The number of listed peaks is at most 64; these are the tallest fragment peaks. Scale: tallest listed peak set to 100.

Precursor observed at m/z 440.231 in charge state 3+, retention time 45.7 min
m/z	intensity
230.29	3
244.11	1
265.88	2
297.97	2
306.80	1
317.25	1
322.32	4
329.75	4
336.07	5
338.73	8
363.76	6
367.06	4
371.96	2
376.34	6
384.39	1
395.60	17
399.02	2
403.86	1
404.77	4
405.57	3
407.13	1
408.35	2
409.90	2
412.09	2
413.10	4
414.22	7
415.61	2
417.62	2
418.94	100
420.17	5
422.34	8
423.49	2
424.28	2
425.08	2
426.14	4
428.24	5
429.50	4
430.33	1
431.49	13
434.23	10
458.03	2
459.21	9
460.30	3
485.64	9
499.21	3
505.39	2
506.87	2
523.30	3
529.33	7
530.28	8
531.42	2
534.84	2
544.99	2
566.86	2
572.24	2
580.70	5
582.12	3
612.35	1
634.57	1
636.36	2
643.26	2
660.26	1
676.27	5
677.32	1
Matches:
1) [+229.1629]-SPDM[+15.9949]LAHFR	almost certain
Modifications: a TMT 6/10/11-plex tag on the N-terminus and oxidation on M4; Theoretical neutral mass: 1317.6702 Da; Cleavages seen: 6 of 8; Species: Homo sapiens
Peaks accounted for:
230.29	3	?
244.11	1	?
265.88	2	?
297.97	2	?
306.80	1	?
317.25	1	?
322.32	4	?
329.75	4	?
336.07	5	?
338.73	8	b4^2
363.76	6	?
367.06	4	?
371.96	2	?
376.34	6	?
384.39	1	?
395.60	17	y6^2 or b5^2
399.02	2	?
403.86	1	?
404.77	4	?
405.57	3	?
407.13	1	?
408.35	2	?
409.90	2	?
412.09	2	?
413.10	4	?
414.22	7	b2
415.61	2	?
417.62	2	?
418.94	100	?
420.17	5	?
422.34	8	?
423.49	2	?
424.28	2	?
425.08	2	?
426.14	4	?
428.24	5	?
429.50	4	?
430.33	1	?
431.49	13	?
434.23	10	p-18^3
458.03	2	?
459.21	9	y3
460.30	3	y3 isotope
485.64	9	?
499.21	3	b7^2
505.39	2	?
506.87	2	?
523.30	3	?
529.33	7	b3
530.28	8	y4
531.42	2	y4 isotope
534.84	2	?
544.99	2	?
566.86	2	?
572.24	2	?
580.70	5	?
582.12	3	?
612.35	1	?
634.57	1	?
636.36	2	?
643.26	2	y5
660.26	1	?
676.27	5	b4
677.32	1	b4 isotope

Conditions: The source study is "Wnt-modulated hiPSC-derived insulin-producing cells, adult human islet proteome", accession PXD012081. Origin (species): Homo sapiens. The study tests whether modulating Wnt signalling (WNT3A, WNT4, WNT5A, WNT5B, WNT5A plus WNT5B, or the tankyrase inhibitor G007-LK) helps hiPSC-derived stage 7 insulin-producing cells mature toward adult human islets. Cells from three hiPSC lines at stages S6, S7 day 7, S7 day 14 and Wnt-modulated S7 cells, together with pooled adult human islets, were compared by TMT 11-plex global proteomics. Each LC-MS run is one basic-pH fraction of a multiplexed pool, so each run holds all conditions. The digestion used trypsin. Which instrument and fragmentation? Orbitrap Fusion and CID. Fragment tolerance: 0.5 m/z.